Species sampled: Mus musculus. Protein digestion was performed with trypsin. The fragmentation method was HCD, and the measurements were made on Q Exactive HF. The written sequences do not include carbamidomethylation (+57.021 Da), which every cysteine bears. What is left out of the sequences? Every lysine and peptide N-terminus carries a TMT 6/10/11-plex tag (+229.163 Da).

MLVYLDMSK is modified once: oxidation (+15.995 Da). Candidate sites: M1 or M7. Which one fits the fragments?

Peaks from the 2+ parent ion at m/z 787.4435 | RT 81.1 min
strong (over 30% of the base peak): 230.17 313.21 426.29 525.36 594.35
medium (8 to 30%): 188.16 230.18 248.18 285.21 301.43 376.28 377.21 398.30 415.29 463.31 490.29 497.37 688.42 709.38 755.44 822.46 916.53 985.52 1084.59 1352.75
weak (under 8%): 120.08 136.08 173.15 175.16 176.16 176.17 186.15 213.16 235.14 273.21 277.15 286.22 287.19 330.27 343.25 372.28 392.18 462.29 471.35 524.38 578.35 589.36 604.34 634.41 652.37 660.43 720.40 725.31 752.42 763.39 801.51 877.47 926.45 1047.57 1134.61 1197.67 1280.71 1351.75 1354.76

The modified site is M1, giving M[Oxidation]LVYLDMSK. With the modification on M1 there is a fit to b1 at 377.21, y3 at 594.35 and y4 at 709.38; with it on M7 there is not.

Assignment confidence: 99%
Peaks accounted for: 376.28 (y1) | 463.31 (y2) | 594.35 (y3) | 709.38 (y4) | 822.46 (y5) | 985.52 (y6) | 1084.59 (y7) | 1197.67 (y8) | 377.21 (b1) | 490.29 (b2) | 589.36 (b3) | 752.42 (b4) | 426.29 (b2-64) | 525.36 (b3-64) | 688.42 (b4-64) | 801.51 (b5-64) | 916.53 (b6-64) | 1047.57 (b7-64) | 1134.61 (b8-64) | 462.29 (a2) | 755.44 (parent-64^2+) | 392.18 (int. YLD) | 136.08 (imm Y) | 230.17 (cleaved tag)